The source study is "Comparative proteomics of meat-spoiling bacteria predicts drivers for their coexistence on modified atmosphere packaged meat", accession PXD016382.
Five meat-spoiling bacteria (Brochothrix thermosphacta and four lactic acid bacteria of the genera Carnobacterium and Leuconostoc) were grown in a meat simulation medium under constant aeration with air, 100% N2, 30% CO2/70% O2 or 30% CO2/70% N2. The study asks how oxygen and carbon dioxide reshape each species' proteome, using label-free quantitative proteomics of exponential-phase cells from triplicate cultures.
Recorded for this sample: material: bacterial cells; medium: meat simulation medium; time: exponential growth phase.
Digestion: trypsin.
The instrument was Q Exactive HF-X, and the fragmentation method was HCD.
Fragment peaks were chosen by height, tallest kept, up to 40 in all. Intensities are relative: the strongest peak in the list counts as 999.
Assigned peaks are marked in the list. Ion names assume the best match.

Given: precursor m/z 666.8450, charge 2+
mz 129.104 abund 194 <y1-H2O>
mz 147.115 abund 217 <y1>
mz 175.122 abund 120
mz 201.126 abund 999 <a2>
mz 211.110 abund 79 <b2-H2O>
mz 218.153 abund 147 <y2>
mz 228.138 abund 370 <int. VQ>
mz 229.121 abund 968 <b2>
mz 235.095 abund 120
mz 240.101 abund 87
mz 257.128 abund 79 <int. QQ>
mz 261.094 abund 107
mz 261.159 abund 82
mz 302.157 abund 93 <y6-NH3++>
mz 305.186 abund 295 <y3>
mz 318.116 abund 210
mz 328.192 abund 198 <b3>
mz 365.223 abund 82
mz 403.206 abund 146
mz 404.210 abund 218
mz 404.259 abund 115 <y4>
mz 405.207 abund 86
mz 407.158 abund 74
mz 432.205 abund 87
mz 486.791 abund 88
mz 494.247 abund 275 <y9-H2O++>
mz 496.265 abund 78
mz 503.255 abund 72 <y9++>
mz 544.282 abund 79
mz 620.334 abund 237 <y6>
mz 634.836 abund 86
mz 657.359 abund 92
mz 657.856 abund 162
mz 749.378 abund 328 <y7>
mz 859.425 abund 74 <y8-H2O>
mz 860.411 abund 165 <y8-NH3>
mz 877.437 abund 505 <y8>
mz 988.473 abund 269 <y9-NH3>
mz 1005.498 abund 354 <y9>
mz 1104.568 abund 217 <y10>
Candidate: DIVQQESEVSAK
Conf.: 99%
Alternative assignments: -
Mass error: +13.9 ppm | Share of listed intensity explained: 76% | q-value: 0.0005 | Specificity: one end was not made by the enzyme